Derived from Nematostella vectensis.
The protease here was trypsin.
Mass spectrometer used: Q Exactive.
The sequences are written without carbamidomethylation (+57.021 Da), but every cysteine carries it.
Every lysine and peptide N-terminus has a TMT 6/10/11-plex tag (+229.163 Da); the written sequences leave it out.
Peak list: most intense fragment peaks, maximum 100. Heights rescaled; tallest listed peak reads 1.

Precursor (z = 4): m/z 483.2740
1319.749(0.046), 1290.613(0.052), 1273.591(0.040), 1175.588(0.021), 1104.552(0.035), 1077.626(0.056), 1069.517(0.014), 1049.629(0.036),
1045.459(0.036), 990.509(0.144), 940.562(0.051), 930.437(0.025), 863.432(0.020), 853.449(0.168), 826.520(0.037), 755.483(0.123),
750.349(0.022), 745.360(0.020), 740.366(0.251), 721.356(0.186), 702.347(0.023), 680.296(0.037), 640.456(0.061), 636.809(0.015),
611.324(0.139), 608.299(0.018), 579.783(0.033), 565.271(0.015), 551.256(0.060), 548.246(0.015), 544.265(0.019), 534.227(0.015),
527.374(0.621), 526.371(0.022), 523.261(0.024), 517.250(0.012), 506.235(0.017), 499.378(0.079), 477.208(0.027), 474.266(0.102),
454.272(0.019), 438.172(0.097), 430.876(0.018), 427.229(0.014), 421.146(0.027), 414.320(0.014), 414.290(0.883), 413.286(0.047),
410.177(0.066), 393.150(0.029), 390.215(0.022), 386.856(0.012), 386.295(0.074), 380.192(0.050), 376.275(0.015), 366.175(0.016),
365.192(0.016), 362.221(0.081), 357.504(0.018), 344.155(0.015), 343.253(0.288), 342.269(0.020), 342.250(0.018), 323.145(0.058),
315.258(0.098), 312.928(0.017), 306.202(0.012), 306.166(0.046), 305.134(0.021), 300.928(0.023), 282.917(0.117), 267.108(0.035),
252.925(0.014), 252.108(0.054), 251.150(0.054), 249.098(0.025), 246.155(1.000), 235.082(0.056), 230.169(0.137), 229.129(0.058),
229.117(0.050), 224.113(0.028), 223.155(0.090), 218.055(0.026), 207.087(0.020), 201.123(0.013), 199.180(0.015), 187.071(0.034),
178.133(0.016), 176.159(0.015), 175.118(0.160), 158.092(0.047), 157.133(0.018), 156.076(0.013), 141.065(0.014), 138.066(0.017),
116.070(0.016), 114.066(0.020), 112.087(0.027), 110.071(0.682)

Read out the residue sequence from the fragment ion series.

Precursor at m/z 483.2740 and 4+, hence neutral mass 1929.067 Da.

y series (read from the C-terminus; start 19.018, water plus a proton):
y1 175.118: +156.100 = R
y2 246.155: +71.037 = A
y4 474.266: +228.111 = possibly D + L/I, or E + V, or M + P (order not shown)
y5 611.324: +137.058 = H
y6 740.366: +129.042 = E
y7 853.449: +113.083 = L/I
y8 990.509: +137.060 = H
y9 1104.552: +114.043 = N
y10 1175.588: +71.036 = A
y11 1290.613: +115.025 = D
The gap from the last y ion to the whole peptide (MH+) is 639.46, which corresponds to a stretch that the mass alone does not identify

b ladder (N-terminus first), start = proton (1.007):
b1 343.253: +342.246 = L/I with the terminal +229.16
b2 414.290: +71.037 = A
b3 527.374: +113.084 = L/I
b4 640.456: +113.082 = L/I
b5 755.483: +115.027 = D
b6 826.520: +71.037 = A
b7 940.562: +114.042 = N
b8 1077.626: +137.064 = H
b10 1319.749: +242.123 = possibly E + L/I (order not shown)

Together the steps give LALLDANHLEH[228.111 Da]AR, with each open stretch written as its mass. L stands for leucine or isoleucine, which have the same mass.

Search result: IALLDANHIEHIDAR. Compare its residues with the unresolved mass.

ID weighs 228.111, for the gap of 228.111.
Peptide mass: 1929.063 Da (calculated).

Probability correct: 99%
Ions assigned:
- 110.071: H immonium
- 112.087: R-NH3 immonium
- 158.092: y(1)-NH3
- 175.118: y(1)
- 187.071: internal DA
- 201.123: internal LD-CO
- 223.155: internal HI-CO
- 224.113: internal NH-CO
- 229.117: internal LD
- 229.129: y(2)-NH3
- 230.169: intact tag
- 246.155: y(2)
- 249.098: internal EH-H2O
- 251.150: internal HI
- 252.108: internal NH
- 267.108: internal EH
- 306.166: y(5)^2+
- 315.258: a(1)
- 323.145: internal ANH
- 343.253: b(1)
- 344.155: y(3)-NH3
- 365.192: internal NHI
- 366.175: internal HID
- 380.192: internal HIE
- 386.295: a(2)
- 414.290: b(2)
- 427.229: y(7)^2+
- 430.876: y(11)^3+
- 438.172: internal DANH
- 474.266: y(4)
- 499.378: a(3)
- 517.250: internal HIEH
- 527.374: b(3)
- 544.265: y(9)-NH3^2+
- 579.783: y(10)-NH3^2+
- 611.324: y(5)
- 636.809: y(11)-H2O^2+
- 640.456: b(4)
- 702.347: y(12)^2+
- 740.366: y(6)
- 755.483: b(5)
- 826.520: b(6)
- 853.449: y(7)
- 940.562: b(7)
- 990.509: y(8)
- 1049.629: a(8)
- 1077.626: b(8)
- 1104.552: y(9)
- 1175.588: y(10)
- 1273.591: y(11)-NH3
- 1290.613: y(11)
- 1319.749: b(10)